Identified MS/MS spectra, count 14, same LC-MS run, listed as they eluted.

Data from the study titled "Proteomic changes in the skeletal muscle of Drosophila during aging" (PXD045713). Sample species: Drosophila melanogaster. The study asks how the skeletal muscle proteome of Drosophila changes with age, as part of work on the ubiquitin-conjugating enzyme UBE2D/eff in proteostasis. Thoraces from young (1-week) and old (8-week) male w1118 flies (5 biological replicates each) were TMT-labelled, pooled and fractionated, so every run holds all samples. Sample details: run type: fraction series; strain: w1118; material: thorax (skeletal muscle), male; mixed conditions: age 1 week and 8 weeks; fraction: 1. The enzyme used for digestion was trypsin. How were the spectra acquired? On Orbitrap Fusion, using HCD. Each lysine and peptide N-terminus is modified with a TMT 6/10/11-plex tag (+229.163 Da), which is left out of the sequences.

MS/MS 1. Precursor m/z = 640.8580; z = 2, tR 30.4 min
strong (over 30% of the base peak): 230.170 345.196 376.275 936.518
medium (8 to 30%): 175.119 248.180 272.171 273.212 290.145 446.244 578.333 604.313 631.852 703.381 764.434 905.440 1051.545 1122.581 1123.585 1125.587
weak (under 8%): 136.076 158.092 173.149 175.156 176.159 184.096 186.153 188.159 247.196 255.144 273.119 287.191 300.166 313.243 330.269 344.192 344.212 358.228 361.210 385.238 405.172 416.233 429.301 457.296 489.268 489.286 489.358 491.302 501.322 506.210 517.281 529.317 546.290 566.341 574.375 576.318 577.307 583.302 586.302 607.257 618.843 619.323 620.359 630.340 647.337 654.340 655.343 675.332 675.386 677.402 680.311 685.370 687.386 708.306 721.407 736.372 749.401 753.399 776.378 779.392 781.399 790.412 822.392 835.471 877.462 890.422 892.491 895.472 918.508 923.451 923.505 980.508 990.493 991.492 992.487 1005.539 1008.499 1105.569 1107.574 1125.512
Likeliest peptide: DTASVSDK
How sure: confident
Alternative assignments: -
PTMs: only the fixed ones | Elemental formula: C48[13C]8H95N11[15N]2O20 | Calculated monoisotopic mass: 1279.7025 Da | Bond coverage: 7 of 7
Fragment matches: 230.170 (tag ion), 345.196 (b1), 376.275 (y1), 446.244 (b2), 489.286 (a3), 491.302 (y2), 517.281 (b3), 576.318 (a4), 578.333 (y3), 586.302 (b4-H2O), 604.313 (b4), 631.852 (precursor-H2O²⁺), 675.386 (a5), 677.402 (y4), 685.370 (b5-H2O), 703.381 (b5), 764.434 (y5), 790.412 (b6), 835.471 (y6), 905.440 (b7), 918.508 (y7-H2O), 936.518 (y7)

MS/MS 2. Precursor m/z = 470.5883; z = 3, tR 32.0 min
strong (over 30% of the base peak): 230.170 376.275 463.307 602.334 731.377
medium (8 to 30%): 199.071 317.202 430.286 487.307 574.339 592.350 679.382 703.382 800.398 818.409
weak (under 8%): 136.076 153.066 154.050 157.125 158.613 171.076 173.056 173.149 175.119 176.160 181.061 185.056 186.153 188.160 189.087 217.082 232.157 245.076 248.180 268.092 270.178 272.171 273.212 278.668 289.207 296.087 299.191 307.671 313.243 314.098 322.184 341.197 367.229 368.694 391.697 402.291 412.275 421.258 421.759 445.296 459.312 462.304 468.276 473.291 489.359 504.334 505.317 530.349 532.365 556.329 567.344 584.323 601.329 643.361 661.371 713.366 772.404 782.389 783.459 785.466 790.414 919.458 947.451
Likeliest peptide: SLGDESESK
How sure: confident
Alternative assignments: -
PTMs: only the fixed ones | Elemental formula: C53[13C]8H102N12[15N]2O23 | Calculated monoisotopic mass: 1408.7451 Da | Bond coverage: 8 of 8
Fragment matches: 173.056 (internal-GD), 189.087 (internal-ES-CO), 199.071 (internal-ES-H2O), 217.082 (internal-ES), 230.170 (tag ion), 232.157 (y2²⁺), 245.076 (internal-DE), 289.207 (a1), 317.202 (b1), 376.275 (y1), 402.291 (a2), 412.275 (b2-H2O), 430.286 (b2), 445.296 (y2-H2O), 459.312 (a3), 463.307 (y2), 487.307 (b3), 574.339 (y3-H2O), 584.323 (b4-H2O), 592.350 (y3), 602.334 (b4), 661.371 (y4-H2O), 679.382 (y4), 703.382 (a5), 713.366 (b5-H2O), 731.377 (b5), 790.414 (y5-H2O), 800.398 (b6-H2O), 818.409 (b6), 919.458 (a7), 947.451 (b7)

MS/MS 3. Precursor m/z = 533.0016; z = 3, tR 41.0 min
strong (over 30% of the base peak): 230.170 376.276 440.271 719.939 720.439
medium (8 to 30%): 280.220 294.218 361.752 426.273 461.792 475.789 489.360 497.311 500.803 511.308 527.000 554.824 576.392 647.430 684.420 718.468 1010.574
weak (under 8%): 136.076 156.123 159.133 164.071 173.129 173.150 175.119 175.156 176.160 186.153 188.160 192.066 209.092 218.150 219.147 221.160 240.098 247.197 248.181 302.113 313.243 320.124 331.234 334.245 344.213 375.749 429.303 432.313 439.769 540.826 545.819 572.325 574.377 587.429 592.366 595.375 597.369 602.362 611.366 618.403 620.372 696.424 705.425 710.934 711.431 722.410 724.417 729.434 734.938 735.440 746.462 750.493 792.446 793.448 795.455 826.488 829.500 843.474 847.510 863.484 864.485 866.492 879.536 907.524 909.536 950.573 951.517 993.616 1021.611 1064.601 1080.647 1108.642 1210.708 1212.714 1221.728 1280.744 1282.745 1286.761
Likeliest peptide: KYEAASLK
How sure: confident
Alternative assignments: -
PTMs: only the fixed ones | Elemental formula: C65[13C]12H128N13[15N]3O19 | Calculated monoisotopic mass: 1595.9855 Da | Bond coverage: 7 of 7
Fragment matches: 136.076 (immonium Y), 230.170 (tag ion), 294.218 (b1²⁺), 375.749 (b2²⁺), 376.276 (y1), 440.271 (b3²⁺), 475.789 (b4²⁺), 489.360 (y2), 511.308 (b5²⁺), 527.000 (precursor-H2O³⁺), 545.819 (b6-H2O²⁺), 554.824 (b6²⁺), 576.392 (y3), 587.429 (b1), 602.362 (b7-H2O²⁺), 611.366 (b7²⁺), 647.430 (y4), 718.468 (y5), 750.493 (b2), 829.500 (y6-H2O), 847.510 (y6), 879.536 (b3), 950.573 (b4), 993.616 (a5), 1010.574 (y7), 1021.611 (b5), 1080.647 (a6), 1108.642 (b6), 1221.728 (b7)

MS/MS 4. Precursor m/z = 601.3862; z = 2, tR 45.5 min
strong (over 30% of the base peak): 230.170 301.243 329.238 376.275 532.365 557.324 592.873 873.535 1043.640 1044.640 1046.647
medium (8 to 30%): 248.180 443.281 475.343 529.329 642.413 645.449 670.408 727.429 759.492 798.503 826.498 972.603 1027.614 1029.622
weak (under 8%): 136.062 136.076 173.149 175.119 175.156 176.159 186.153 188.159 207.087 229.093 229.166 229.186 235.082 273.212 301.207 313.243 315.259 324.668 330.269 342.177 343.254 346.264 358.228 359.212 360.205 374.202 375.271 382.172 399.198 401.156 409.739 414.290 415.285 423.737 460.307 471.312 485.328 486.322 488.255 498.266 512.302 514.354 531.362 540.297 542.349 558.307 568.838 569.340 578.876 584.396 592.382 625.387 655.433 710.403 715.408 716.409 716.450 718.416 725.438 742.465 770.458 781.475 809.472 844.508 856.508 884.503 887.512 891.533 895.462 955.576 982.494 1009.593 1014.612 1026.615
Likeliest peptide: VNNIGVK
How sure: confident
Alternative assignments: -
PTMs: only the fixed ones | Elemental formula: C48[13C]8H98N12[15N]2O14 | Calculated monoisotopic mass: 1200.7596 Da | Bond coverage: 6 of 6
Fragment matches: 229.093 (internal-NN), 230.170 (tag ion), 301.243 (a1), 329.238 (b1), 342.177 (internal-NNI), 376.275 (y1), 399.198 (internal-NNIG), 415.285 (a2), 443.281 (b2), 475.343 (y2), 514.354 (y3-H2O), 529.329 (a3), 532.365 (y3), 540.297 (b3-NH3), 557.324 (b3), 592.382 (precursor-H2O²⁺), 592.873 (precursor-NH3²⁺), 642.413 (a4), 645.449 (y4), 670.408 (b4), 710.403 (b5-NH3), 727.429 (b5), 742.465 (y5-NH3), 759.492 (y5), 798.503 (a6), 809.472 (b6-NH3), 826.498 (b6), 856.508 (y6-NH3), 873.535 (y6)

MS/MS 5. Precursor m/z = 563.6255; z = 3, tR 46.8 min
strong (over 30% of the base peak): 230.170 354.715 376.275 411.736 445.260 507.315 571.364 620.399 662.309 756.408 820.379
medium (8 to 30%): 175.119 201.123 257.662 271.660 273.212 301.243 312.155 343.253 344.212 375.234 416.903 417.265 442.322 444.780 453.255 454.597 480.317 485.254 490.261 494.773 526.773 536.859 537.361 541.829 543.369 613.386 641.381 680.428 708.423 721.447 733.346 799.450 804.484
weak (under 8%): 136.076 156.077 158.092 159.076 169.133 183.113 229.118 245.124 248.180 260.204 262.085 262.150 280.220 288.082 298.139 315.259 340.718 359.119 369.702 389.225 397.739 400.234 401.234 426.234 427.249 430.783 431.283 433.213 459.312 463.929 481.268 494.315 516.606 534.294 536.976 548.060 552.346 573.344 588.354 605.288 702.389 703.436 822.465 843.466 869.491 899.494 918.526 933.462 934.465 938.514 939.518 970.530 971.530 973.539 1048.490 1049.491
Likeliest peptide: NTPVDISAGDDISR
How sure: confident
Alternative assignments: -
PTMs: only the fixed ones | Elemental formula: C67[13C]4H118N19[15N]O27 | Calculated monoisotopic mass: 1687.8580 Da | Bond coverage: 12 of 13
Fragment matches: 158.092 (y1-NH3), 175.119 (y1), 230.170 (tag ion), 245.124 (y2-NH3), 262.150 (y2), 288.082 (internal-GDD), 312.155 (internal-PVD), 344.212 (b1), 359.119 (internal-AGDD), 375.234 (y3), 417.265 (a2), 427.249 (b2-H2O), 445.260 (b2), 490.261 (y4), 605.288 (y5), 613.386 (a4), 641.381 (b4), 662.309 (y6), 733.346 (y7), 756.408 (b5), 820.379 (y8), 869.491 (b6), 933.462 (y9), 934.465 (y9 M+1), 938.514 (b7-H2O), 939.518 (b7-H2O M+1), 1048.490 (y10), 1049.491 (y10 M+1)

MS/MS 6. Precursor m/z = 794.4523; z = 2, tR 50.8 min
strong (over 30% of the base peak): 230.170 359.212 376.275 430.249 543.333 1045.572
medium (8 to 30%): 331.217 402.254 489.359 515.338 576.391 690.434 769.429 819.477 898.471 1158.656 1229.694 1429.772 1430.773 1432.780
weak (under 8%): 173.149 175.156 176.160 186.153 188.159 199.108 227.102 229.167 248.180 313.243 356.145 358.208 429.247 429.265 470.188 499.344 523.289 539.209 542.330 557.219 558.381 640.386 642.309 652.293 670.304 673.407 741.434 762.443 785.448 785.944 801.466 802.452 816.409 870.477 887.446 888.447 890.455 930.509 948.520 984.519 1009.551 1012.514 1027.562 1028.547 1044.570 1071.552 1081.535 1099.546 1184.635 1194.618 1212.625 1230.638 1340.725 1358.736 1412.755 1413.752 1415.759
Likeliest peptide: EALPEENSLK
How sure: confident
Alternative assignments: -
PTMs: only the fixed ones | Elemental formula: C64[13C]8H120N14[15N]2O23 | Calculated monoisotopic mass: 1586.8921 Da | Bond coverage: 9 of 9
Fragment matches: 199.108 (internal-PE-CO), 227.102 (internal-PE), 230.170 (tag ion), 331.217 (a1), 356.145 (internal-PEE), 359.212 (b1), 376.275 (y1), 402.254 (a2), 430.249 (b2), 470.188 (internal-PEEN), 489.359 (y2), 515.338 (a3), 523.289 (y7²⁺), 543.333 (b3), 557.219 (internal-PEENS), 558.381 (y3-H2O), 576.391 (y3), 640.386 (b4), 670.304 (internal-PEENSL), 673.407 (y4-NH3), 690.434 (y4), 741.434 (a5), 769.429 (b5), 785.448 (precursor-H2O²⁺), 785.944 (precursor-NH3²⁺), 801.466 (y5-H2O), 802.452 (y5-NH3), 819.477 (y5), 870.477 (a6), 898.471 (b6), 930.509 (y6-H2O), 948.520 (y6), 984.519 (a7), 1012.514 (b7), 1027.562 (y7-H2O), 1028.547 (y7-NH3), 1045.572 (y7), 1071.552 (a8), 1081.535 (b8-H2O), 1099.546 (b8), 1158.656 (y8), 1184.635 (a9), 1194.618 (b9-H2O), 1212.625 (b9), 1229.694 (y9)

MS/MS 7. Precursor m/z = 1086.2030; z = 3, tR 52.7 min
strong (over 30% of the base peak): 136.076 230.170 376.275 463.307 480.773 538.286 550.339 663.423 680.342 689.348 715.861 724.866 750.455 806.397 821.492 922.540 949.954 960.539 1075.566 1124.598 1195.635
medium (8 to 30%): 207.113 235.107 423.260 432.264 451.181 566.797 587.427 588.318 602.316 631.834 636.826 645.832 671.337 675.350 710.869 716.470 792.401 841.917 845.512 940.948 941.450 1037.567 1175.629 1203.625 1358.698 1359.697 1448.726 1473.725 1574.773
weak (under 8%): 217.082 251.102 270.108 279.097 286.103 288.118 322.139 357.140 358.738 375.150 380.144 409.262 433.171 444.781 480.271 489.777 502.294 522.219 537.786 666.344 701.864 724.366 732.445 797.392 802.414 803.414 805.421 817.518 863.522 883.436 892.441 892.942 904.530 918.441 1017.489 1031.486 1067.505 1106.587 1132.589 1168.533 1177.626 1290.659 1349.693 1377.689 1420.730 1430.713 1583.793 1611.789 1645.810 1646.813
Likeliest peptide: KEEDDGASSAYATDYASDTASLSSK
How sure: confident
Alternative assignments: -
PTMs: only the fixed ones | Elemental formula: C129[13C]12H221N30[15N]3O54 | Calculated monoisotopic mass: 3255.5875 Da | Bond coverage: 24 of 24
Fragment matches: 136.076 (immonium Y), 207.113 (internal-AY-CO), 217.082 (internal-TD), 230.170 (tag ion), 235.107 (internal-AY), 251.102 (internal-DY-CO), 270.108 (internal-ATD-H2O), 279.097 (internal-DY), 288.118 (internal-ATD), 322.139 (internal-SAY), 358.738 (b2²⁺), 375.150 (internal-ASDT), 376.275 (y1), 380.144 (internal-TDY), 423.260 (b3²⁺), 451.181 (internal-YATD), 463.307 (y2), 480.773 (b4²⁺), 538.286 (b5²⁺), 550.339 (y3), 566.797 (b6²⁺), 587.427 (b1), 602.316 (b7²⁺), 636.826 (b8-H2O²⁺), 645.832 (b8²⁺), 663.423 (y4), 671.337 (y11-NH3²⁺), 680.342 (b9-H2O²⁺), 689.348 (b9²⁺), 715.861 (b10-H2O²⁺), 716.470 (b2), 724.866 (b10²⁺), 732.445 (y5-H2O), 750.455 (y5), 797.392 (b11-H2O²⁺), 806.397 (b11²⁺), 817.518 (a3), 821.492 (y6), 841.917 (b12²⁺), 845.512 (b3), 883.436 (b13-H2O²⁺), 892.441 (b13²⁺), 892.942 (b13²⁺ M+1), 904.530 (y7-H2O), 922.540 (y7), 940.948 (b14-H2O²⁺), 941.450 (b14-H2O²⁺ M+1), 949.954 (b14²⁺), 960.539 (b4), 1031.486 (b15²⁺), 1037.567 (y8), 1075.566 (b5), 1106.587 (y9-H2O), 1124.598 (y9), 1132.589 (b6), 1175.629 (a7), 1177.626 (y10-H2O), 1195.635 (y10), 1203.625 (b7), 1290.659 (b8), 1349.693 (a9), 1358.698 (y11), 1359.697 (y11 M+1), 1377.689 (b9), 1420.730 (a10), 1430.713 (b10-H2O), 1448.726 (b10), 1473.725 (y12), 1574.773 (y13), 1583.793 (a11), 1611.789 (b11), 1645.810 (y14), 1646.813 (y14 M+1)

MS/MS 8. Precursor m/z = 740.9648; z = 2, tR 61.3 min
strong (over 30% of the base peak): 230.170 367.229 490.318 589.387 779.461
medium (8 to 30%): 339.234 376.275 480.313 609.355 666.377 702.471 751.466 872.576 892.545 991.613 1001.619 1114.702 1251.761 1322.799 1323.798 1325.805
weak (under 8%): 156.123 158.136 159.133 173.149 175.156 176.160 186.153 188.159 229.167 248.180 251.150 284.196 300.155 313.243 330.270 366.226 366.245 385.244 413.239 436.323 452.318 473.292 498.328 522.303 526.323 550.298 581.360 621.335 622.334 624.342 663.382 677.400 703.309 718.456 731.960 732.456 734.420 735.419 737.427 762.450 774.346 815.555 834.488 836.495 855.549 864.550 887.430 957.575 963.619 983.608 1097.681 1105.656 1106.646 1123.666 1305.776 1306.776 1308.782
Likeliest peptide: HLEGLIVNK
How sure: confident
Alternative assignments: -
PTMs: only the fixed ones | Elemental formula: C62[13C]8H119N15[15N]2O17 | Calculated monoisotopic mass: 1479.9179 Da | Bond coverage: 8 of 8
Fragment matches: 230.170 (tag ion), 284.196 (internal-GLI), 300.155 (internal-LEG), 339.234 (a1), 367.229 (b1), 376.275 (y1), 413.239 (internal-LEGL), 452.318 (a2), 473.292 (y2-NH3), 480.313 (b2), 490.318 (y2), 581.360 (a3), 589.387 (y3), 609.355 (b3), 666.377 (b4), 702.471 (y4), 731.960 (precursor-H2O²⁺), 732.456 (precursor-NH3²⁺), 751.466 (a5), 779.461 (b5), 815.555 (y5), 855.549 (y6-NH3), 864.550 (a6), 872.576 (y6), 892.545 (b6), 963.619 (a7), 983.608 (y7-H2O), 991.613 (b7), 1001.619 (y7), 1097.681 (y8-NH3), 1105.656 (b8), 1114.702 (y8)

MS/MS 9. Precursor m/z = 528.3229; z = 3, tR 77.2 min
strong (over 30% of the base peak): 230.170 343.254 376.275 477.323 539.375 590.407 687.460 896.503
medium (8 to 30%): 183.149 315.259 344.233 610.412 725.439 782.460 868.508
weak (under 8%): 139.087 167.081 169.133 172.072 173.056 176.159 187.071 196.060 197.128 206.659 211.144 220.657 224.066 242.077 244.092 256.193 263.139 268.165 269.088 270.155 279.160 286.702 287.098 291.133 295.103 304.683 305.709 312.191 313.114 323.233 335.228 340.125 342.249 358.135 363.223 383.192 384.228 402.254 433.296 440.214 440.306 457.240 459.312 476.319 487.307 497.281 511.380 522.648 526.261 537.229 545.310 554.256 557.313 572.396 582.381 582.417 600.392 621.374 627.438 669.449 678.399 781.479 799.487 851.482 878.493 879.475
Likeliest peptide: IPVADGNPLTK
How sure: confident
Alternative assignments: -
PTMs: only the fixed ones | Elemental formula: C66[13C]8H125N15[15N]2O20 | Calculated monoisotopic mass: 1581.9496 Da | Bond coverage: 10 of 10
Fragment matches: 169.133 (internal-PV-CO), 172.072 (internal-GN), 173.056 (internal-DG), 183.149 (internal-PL-CO), 187.071 (internal-AD), 197.128 (internal-PV), 211.144 (internal-PL), 230.170 (tag ion), 244.092 (internal-ADG), 268.165 (internal-PVA), 286.702 (y3-H2O²⁺), 287.098 (internal-DGN), 312.191 (internal-PLT), 315.259 (a1), 335.228 (y4-H2O²⁺), 343.254 (b1), 344.233 (y4²⁺), 358.135 (internal-ADGN), 376.275 (y1), 383.192 (internal-PVAD), 440.214 (internal-PVADG), 440.306 (b2), 459.312 (y2-H2O), 477.323 (y2), 511.380 (a3), 522.648 (precursor-NH3³⁺), 539.375 (b3), 554.256 (internal-PVADGN), 572.396 (y3-H2O), 582.417 (a4), 590.407 (y3), 610.412 (b4), 669.449 (y4-H2O), 687.460 (y4), 725.439 (b5), 782.460 (b6), 868.508 (a7), 878.493 (b7-H2O), 879.475 (b7-NH3), 896.503 (b7)

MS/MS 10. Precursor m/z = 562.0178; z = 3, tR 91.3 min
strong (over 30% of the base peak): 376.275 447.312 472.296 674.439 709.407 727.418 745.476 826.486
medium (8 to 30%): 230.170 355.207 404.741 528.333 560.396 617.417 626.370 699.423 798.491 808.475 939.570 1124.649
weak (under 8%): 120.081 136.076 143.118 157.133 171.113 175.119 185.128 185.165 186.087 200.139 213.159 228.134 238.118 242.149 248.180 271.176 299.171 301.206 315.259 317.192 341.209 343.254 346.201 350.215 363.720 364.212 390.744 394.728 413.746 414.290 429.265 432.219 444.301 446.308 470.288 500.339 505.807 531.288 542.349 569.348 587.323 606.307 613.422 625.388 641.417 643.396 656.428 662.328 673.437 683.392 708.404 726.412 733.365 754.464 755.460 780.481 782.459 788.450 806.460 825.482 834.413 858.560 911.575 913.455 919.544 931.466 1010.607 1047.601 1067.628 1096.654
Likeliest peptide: LEPGTVLAGGIAK
How sure: confident
Alternative assignments: -
PTMs: only the fixed ones | Elemental formula: C71[13C]8H136N16[15N]2O21 | Calculated monoisotopic mass: 1683.0337 Da | Bond coverage: 12 of 12
Fragment matches: 143.118 (internal-GI-CO), 157.133 (internal-LA-CO), 171.113 (internal-GI), 185.128 (internal-LA), 185.165 (internal-VL-CO), 186.087 (internal-AGG), 213.159 (internal-VL), 228.134 (internal-GGI), 230.170 (tag ion), 242.149 (internal-LAG), 299.171 (internal-LAGG), 315.259 (a1), 343.254 (b1), 376.275 (y1), 444.301 (a2), 447.312 (y2), 472.296 (b2), 560.396 (y3), 569.348 (b3), 617.417 (y4), 626.370 (b4), 674.439 (y5), 699.423 (a5), 709.407 (b5-H2O), 727.418 (b5), 745.476 (y6), 798.491 (a6), 808.475 (b6-H2O), 826.486 (b6), 858.560 (y7), 911.575 (a7), 939.570 (b7), 1010.607 (b8), 1067.628 (b9), 1096.654 (a10), 1124.649 (b10)

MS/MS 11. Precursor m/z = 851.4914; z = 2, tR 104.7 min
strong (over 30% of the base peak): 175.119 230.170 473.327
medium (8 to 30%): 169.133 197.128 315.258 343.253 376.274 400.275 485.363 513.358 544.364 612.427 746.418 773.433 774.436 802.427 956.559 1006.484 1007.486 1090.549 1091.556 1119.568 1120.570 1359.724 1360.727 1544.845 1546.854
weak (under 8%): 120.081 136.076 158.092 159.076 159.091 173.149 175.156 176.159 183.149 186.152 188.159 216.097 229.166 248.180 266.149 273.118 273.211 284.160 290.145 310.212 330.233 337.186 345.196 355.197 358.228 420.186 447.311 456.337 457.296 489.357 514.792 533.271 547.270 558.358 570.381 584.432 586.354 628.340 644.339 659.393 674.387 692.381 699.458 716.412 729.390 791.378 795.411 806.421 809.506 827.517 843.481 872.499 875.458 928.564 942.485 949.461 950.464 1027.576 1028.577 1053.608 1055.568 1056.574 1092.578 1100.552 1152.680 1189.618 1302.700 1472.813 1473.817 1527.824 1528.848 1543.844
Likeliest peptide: LGLVSQEPVLFDR
How sure: confident
Alternative assignments: -
PTMs: only the fixed ones | Elemental formula: C75[13C]4H129N18[15N]O22 | Calculated monoisotopic mass: 1700.9664 Da | Bond coverage: 11 of 12
Fragment matches: 120.081 (immonium F), 158.092 (y1-NH3), 175.119 (y1), 230.170 (tag ion), 273.118 (y2-NH3), 290.145 (y2), 310.212 (internal-PVL), 315.258 (a1), 343.253 (b1), 400.275 (b2), 420.186 (y3-NH3), 485.363 (a3), 513.358 (b3), 533.271 (y4-NH3), 584.432 (a4), 612.427 (b4), 699.458 (b5), 729.390 (y6-NH3), 746.418 (y6), 809.506 (b6-H2O), 827.517 (b6), 875.458 (y7), 928.564 (a7), 956.559 (b7), 1053.608 (b8), 1090.549 (y9), 1091.556 (y9 M+1), 1152.680 (b9), 1189.618 (y10), 1302.700 (y11), 1359.724 (y12), 1360.727 (y12 M+1)

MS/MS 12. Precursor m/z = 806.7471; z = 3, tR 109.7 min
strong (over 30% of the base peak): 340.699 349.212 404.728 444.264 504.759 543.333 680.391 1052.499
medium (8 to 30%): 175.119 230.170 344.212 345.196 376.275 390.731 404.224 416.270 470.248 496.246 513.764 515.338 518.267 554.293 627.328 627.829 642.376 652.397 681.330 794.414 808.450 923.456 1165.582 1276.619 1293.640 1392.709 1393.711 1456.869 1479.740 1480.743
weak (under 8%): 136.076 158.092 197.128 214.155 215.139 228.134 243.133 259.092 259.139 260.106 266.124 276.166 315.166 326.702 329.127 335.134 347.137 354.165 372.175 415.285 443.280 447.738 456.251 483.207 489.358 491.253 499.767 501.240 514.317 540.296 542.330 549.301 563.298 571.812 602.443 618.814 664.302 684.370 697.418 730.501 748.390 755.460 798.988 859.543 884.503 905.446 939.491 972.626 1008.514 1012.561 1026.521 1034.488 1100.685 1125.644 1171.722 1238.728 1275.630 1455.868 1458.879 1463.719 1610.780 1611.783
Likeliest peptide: DVVHQMSVQLEELYNGATR
How sure: confident
Alternative assignments: -
PTMs: only the fixed ones | Elemental formula: C101[13C]4H169N28[15N]O34S | Calculated monoisotopic mass: 2417.2212 Da | Bond coverage: 17 of 18
Fragment matches: 136.076 (immonium Y), 158.092 (y1-NH3), 175.119 (y1), 215.139 (internal-LE-CO), 228.134 (internal-VQ), 230.170 (tag ion), 243.133 (internal-LE), 259.092 (internal-EE), 259.139 (y2-NH3), 260.106 (internal-QM), 266.124 (internal-HQ), 276.166 (y2), 315.166 (internal-SVQ), 329.127 (internal-QMS-H2O), 335.134 (internal-YNG), 340.699 (b4²⁺), 345.196 (b1), 347.137 (internal-QMS), 354.165 (internal-LEE-H2O), 372.175 (internal-LEE), 404.224 (y4), 404.728 (b5²⁺), 416.270 (a2), 444.264 (b2), 470.248 (b6²⁺), 501.240 (y5-NH3), 504.759 (b7-H2O²⁺), 513.764 (b7²⁺), 515.338 (a3), 518.267 (y5), 543.333 (b3), 554.293 (b8-H2O²⁺), 563.298 (b8²⁺), 618.814 (b9-NH3²⁺), 627.328 (b9²⁺), 627.829 (b9²⁺ M+1), 652.397 (a4), 664.302 (y6-NH3), 680.391 (b4), 681.330 (y6), 748.390 (b11²⁺), 794.414 (y7), 808.450 (b5), 905.446 (y8-H2O), 923.456 (y8), 939.491 (b6), 1008.514 (b7-H2O), 1026.521 (b7), 1034.488 (y9-H2O), 1052.499 (y9), 1165.582 (y10), 1275.630 (y11-H2O), 1276.619 (y11-NH3), 1293.640 (y11), 1392.709 (y12), 1393.711 (y12 M+1), 1479.740 (y13), 1480.743 (y13 M+1), 1610.780 (y14), 1611.783 (y14 M+1)

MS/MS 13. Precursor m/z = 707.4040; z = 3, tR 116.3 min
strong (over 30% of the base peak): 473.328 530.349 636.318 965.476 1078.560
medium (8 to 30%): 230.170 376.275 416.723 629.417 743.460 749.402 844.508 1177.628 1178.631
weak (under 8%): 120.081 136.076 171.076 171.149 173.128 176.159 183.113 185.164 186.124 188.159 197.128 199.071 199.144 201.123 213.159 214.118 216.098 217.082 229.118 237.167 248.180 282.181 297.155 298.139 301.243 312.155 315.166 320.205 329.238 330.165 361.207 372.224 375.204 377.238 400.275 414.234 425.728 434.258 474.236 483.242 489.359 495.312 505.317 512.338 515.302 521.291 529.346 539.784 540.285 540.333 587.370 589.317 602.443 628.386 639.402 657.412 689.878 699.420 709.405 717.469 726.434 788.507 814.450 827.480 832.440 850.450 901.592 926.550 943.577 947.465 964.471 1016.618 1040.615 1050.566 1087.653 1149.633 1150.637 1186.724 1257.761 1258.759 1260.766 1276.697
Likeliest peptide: FGSDITDLVVTNVGPK
How sure: confident
Alternative assignments: -
PTMs: only the fixed ones | Elemental formula: C90[13C]8H160N20[15N]2O29 | Calculated monoisotopic mass: 2119.1931 Da | Bond coverage: 15 of 15
Fragment matches: 120.081 (immonium F), 171.149 (internal-VV-CO), 173.128 (internal-VT-CO), 183.113 (internal-VT-H2O), 185.164 (internal-LV-CO), 186.124 (internal-NV-CO), 199.071 (internal-TD-H2O), 199.144 (internal-VV), 201.123 (internal-VT), 213.159 (internal-LV), 214.118 (internal-NV), 216.098 (internal-TN), 217.082 (internal-TD), 229.118 (internal-DI), 230.170 (tag ion), 237.167 (y2²⁺), 297.155 (internal-VTN-H2O), 312.155 (internal-DIT-H2O), 315.166 (internal-VTN), 330.165 (internal-DIT), 376.275 (y1), 377.238 (b1), 414.234 (internal-VVTN), 434.258 (b2), 473.328 (y2), 512.338 (y3-H2O), 521.291 (b3), 530.349 (y3), 629.417 (y4), 636.318 (b4), 726.434 (y5-NH3), 743.460 (y5), 749.402 (b5), 827.480 (y6-NH3), 832.440 (b6-H2O), 844.508 (y6), 850.450 (b6), 926.550 (y7-NH3), 943.577 (y7), 947.465 (b7-H2O), 965.476 (b7), 1050.566 (a8), 1078.560 (b8), 1149.633 (a9), 1150.637 (a9 M+1), 1177.628 (b9), 1178.631 (b9 M+1), 1276.697 (b10)

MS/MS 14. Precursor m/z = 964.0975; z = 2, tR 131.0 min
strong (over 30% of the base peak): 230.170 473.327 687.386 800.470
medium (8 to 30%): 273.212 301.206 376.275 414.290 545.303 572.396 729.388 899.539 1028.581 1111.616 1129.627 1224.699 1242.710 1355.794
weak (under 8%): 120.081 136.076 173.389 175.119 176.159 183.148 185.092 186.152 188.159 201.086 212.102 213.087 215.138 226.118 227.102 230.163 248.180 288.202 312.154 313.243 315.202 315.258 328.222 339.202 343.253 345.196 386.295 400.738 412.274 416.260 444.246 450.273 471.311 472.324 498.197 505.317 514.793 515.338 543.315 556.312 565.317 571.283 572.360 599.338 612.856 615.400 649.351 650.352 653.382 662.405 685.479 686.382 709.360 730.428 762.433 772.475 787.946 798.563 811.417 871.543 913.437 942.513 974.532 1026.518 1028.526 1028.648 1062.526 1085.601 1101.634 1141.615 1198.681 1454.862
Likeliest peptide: ALTGDLVETLIVPK
How sure: confident
Alternative assignments: -
PTMs: only the fixed ones | Elemental formula: C83[13C]8H157N17[15N]2O25 | Calculated monoisotopic mass: 1926.1807 Da | Bond coverage: 13 of 13
Fragment matches: 215.138 (internal-LT), 230.170 (tag ion), 273.212 (a1), 301.206 (b1), 328.222 (internal-TLI), 376.275 (y1), 386.295 (a2), 414.290 (b2), 473.327 (y2), 515.338 (b3), 572.360 (b4), 572.396 (y3), 685.479 (y4), 687.386 (b5), 772.475 (a6), 798.563 (y5), 800.470 (b6), 871.543 (a7), 899.539 (b7), 1028.581 (b8), 1028.648 (y7), 1101.634 (a9), 1111.616 (b9-H2O), 1129.627 (b9), 1224.699 (b10-H2O), 1242.710 (b10), 1355.794 (b11), 1454.862 (b12)